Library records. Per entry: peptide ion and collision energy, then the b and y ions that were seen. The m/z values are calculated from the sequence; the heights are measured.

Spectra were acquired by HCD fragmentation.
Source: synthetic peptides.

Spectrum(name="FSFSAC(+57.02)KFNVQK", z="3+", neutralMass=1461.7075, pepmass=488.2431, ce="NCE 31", ions={147.113: (46, "y1"), 235.108: (94, "b2"), 275.171: (27, "y2"), 374.240: (12, "y3"), 382.227: (2, "y6^2+"), 462.242: (25, "y7^2+"), 488.283: (44, "y4"), 497.761: (35, "y8^2+"), 541.277: (100, "y9^2+"), 614.811: (79, "y10^2+"), 635.351: (38, "y5"), 658.327: (100, "y11^2+"), 763.446: (27, "y6"), 828.371: (4, "b7"), 923.477: (21, "y7"), 994.514: (17, "y8"), 1081.546: (21, "y9")})

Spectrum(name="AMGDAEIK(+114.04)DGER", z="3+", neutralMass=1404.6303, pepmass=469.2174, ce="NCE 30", ions={175.119: (17, "y1"), 203.085: (22, "b2"), 260.106: (2, "b3"), 304.162: (7, "y2"), 359.678: (14, "y5^2+"), 361.183: (48, "y3"), 375.133: (6, "b4"), 416.220: (27, "y6^2+"), 446.170: (1, "b5"), 476.210: (82, "y4"), 480.741: (6, "y7^2+"), 516.259: (22, "y8^2+"), 573.773: (17, "y9^2+"), 575.213: (4, "b6"), 602.284: (35, "y10^2+"), 667.804: (10, "y11^2+"), 688.297: (1, "b7"), 718.348: (100, "y5"), 831.432: (62, "y6"), 960.474: (22, "y7"), 1031.512: (9, "y8"), 1146.539: (2, "y9"), 1203.560: (2, "y10")})

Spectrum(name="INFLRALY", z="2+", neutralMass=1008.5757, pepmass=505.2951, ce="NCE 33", ions={182.081: (29, "y1"), 228.134: (31, "b2"), 295.165: (7, "y2"), 522.303: (13, "y4"), 635.388: (36, "y5"), 644.388: (4, "b5"), 715.425: (16, "b6"), 782.456: (100, "y6"), 828.509: (12, "b7"), 896.499: (86, "y7")})

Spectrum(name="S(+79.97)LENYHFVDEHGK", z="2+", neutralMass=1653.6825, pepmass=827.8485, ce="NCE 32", ions={204.134: (79, "y2"), 341.193: (59, "y3"), 470.236: (63, "y4"), 484.733: (25, "y8^2+"), 585.263: (49, "y5"), 623.286: (31, "y10^2+"), 684.331: (42, "y6"), 687.807: (25, "y11^2+"), 744.349: (22, "y12^2+"), 831.400: (99, "y7"), 968.458: (100, "y8"), 1131.522: (41, "y9"), 1245.565: (41, "y10")})

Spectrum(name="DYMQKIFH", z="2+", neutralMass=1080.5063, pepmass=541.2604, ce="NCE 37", ions={156.077: (100, "y1"), 279.098: (22, "b2"), 303.145: (35, "y2"), 402.215: (5, "y6^2+"), 410.138: (5, "b3"), 416.229: (11, "y3"), 483.747: (3, "y7^2+"), 538.197: (2, "b4"), 544.324: (12, "y4"), 672.383: (7, "y5"), 779.376: (4, "b6"), 803.423: (10, "y6"), 926.444: (1, "b7")})